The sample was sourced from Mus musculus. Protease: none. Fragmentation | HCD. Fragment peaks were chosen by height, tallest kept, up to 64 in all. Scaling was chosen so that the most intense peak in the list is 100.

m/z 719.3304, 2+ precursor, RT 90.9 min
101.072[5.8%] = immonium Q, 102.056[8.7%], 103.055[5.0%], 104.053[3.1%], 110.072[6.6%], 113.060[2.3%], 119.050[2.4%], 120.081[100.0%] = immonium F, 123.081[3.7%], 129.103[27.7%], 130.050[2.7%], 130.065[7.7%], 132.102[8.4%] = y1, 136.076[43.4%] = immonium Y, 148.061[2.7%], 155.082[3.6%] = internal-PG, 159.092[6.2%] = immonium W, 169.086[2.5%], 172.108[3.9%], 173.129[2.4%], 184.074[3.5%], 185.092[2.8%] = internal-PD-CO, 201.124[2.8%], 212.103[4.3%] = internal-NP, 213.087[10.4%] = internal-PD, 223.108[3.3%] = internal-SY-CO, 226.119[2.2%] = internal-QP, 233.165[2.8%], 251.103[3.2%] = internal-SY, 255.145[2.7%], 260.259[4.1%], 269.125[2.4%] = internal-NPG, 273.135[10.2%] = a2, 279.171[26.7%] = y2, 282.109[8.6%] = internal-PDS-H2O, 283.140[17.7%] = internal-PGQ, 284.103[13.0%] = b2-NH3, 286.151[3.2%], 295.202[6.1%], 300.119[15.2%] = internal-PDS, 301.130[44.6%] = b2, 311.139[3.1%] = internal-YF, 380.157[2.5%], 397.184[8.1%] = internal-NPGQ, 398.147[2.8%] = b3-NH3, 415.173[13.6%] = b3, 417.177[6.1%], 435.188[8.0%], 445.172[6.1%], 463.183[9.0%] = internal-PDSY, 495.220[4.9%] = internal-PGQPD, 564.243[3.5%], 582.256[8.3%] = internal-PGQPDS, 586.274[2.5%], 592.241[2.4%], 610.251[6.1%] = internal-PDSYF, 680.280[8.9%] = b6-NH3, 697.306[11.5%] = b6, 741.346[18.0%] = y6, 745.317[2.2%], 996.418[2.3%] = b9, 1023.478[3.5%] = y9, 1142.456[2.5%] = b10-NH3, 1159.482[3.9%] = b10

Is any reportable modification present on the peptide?
No, none.

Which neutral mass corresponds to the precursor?
In daltons, 1436.646, from (m/z − 1.00728) × 2.

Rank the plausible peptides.
NWNPGQPDSYFL
Confidence in the match: 99%